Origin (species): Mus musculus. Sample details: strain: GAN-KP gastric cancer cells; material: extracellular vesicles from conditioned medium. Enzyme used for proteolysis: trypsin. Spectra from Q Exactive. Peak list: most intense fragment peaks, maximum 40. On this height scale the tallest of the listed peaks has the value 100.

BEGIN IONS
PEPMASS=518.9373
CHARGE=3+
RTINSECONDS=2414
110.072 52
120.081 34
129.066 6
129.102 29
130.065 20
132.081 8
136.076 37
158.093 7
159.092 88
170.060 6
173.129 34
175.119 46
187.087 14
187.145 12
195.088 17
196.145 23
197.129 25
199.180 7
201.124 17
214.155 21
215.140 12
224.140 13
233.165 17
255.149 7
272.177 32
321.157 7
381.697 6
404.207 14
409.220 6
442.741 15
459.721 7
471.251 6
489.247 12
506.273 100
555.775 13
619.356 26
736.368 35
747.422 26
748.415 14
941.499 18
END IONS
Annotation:
- immonium H, 110.07
- immonium Y, 136.08
- y1-17, 158.09
- immonium W, 159.09
- y1, 175.12
- internal GH, 195.09
- a2, 214.16
- b2-18, 224.14
- y2-17, 321.16
- y3, 409.22
- y7^2+, 442.74
- b7-18^2+, 459.72
- y8^2+, 471.25
- y4-17, 489.25
- y4, 506.27
- y9-17^2+, 555.78
- y5, 619.36
- y6, 747.42
- y8, 941.50
Possible peptides: {"QLWWGHQIPAYR": "99%"}
Mods: none
Precursor mass error: +0.6 ppm
Explained intensity: 58%
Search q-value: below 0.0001
Protein match: Valine--tRNA ligase, mitochondrial (Vars2, Q3U2A8)
Organism: Mus musculus
Measured neutral mass: 1553.790 Da